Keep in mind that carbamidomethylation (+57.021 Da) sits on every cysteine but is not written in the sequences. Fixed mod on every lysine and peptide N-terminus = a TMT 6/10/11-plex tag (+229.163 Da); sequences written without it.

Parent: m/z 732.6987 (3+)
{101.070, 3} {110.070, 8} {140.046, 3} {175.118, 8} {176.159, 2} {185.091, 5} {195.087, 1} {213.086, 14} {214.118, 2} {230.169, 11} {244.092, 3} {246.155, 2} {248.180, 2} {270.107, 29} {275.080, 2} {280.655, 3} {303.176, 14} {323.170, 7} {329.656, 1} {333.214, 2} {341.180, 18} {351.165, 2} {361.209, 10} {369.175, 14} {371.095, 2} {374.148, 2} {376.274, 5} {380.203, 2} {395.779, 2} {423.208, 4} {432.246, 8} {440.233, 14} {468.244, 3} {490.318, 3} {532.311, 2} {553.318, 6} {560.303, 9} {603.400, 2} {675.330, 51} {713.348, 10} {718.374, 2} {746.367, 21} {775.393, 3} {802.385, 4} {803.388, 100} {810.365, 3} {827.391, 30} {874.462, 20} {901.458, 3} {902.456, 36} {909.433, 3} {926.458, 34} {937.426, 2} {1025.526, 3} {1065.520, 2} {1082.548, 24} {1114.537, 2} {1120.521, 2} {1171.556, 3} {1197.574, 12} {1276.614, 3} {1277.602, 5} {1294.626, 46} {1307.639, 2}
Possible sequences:
* MAQDAGVPDGVVNCIHGAR (0.99)
Monoisotopic mass: 2195.0778 Da; Mass error: -1.6 ppm; Cleavages seen: 18 of 18; Source protein: methylmalonate-semialdehyde dehydrogenase (CoA acylating) (NEMVEDRAFT_v1g177644, A7RGP1); Neutral mass: 2195.074 Da; Stretches of unproven order: none
Peak labels:
imm(Q) 101.070
imm(H) 110.070
y1 175.118
int PD-28 185.091
int HG 195.087
int PD 213.086
int VN 214.118
cleaved tag 230.169
int QD 244.092
y2 246.155
int PDG 270.107
int NC 275.080
y3 303.176
a1 333.214
b1 361.209
int GVPD 369.175
int VNC 374.148
y4-17 423.208
b2 432.246
y4 440.233
int PDGVV 468.244
a3 532.311
y5 553.318
b3 560.303
b4 675.330
y6 713.348
a5 718.374
b5 746.367
a6 775.393
b6 803.388
y7-17 810.365
y7 827.391
a7 874.462
b7 902.456
y8-17 909.433
y8 926.458
y9 1025.526
y10-17 1065.520
y10 1082.548
b9 1114.537
b10 1171.556
y11 1197.574
y12-18 1276.614
y12-17 1277.602
y12 1294.626

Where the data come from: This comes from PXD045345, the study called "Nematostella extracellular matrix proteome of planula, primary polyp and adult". The sample under study is from Nematostella vectensis. Experimental condition: material: decellularized mesoglea (extracellular matrix). Peptides were produced with trypsin as the protease. Measurements were performed with Q Exactive as the instrument.